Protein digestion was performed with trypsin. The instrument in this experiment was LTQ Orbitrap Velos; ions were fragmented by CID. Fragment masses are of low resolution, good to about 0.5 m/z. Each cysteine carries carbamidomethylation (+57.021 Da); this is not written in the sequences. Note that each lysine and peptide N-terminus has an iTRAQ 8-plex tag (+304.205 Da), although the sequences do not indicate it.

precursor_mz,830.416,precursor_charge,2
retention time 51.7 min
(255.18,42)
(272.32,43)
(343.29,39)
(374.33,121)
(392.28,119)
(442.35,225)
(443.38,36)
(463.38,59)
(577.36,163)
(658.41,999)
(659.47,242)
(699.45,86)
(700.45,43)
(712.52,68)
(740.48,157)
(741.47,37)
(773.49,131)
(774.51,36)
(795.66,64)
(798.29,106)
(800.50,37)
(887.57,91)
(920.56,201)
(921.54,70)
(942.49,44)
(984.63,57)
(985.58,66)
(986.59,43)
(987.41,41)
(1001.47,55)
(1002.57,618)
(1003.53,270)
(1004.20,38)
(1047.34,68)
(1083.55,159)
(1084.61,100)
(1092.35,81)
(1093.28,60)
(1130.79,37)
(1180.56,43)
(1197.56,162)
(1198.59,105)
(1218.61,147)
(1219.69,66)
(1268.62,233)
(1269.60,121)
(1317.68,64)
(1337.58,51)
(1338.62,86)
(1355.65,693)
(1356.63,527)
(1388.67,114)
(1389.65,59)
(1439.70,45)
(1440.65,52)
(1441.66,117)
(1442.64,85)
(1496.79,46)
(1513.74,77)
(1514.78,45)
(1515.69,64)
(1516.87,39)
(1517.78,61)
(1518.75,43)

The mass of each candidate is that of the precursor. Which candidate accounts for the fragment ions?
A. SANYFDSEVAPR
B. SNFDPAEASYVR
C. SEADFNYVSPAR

It's A: SANYFDSEVAPR. b and y ion matches: 18 for A, 4 for B and 4 for C.

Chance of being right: 0.99
Peak identities: {"272.32": "y2", "343.29": "y3", "442.35": "y4", "658.41": "y6", "773.49": "y7", "920.56": "y8", "1083.55": "y9", "1197.56": "y10", "1268.62": "y11", "392.28": "b1", "463.38": "b2", "577.36": "b3", "740.48": "b4", "887.57": "b5", "1002.57": "b6", "1218.61": "b8", "1317.68": "b9", "1388.67": "b10", "255.18": "y2-NH3", "1180.56": "y10-NH3", "984.63": "b6-H2O", "985.58": "b6-NH3", "712.52": "a4", "443.38": "y4 isotope", "659.47": "y6 isotope", "741.47": "b4 isotope", "774.51": "y7 isotope", "921.54": "y8 isotope", "986.59": "b6-NH3 isotope", "1003.53": "b6 isotope", "1084.61": "y9 isotope", "1198.59": "y10 isotope", "1219.69": "b8 isotope", "1269.60": "y11 isotope", "1389.65": "b10 isotope"}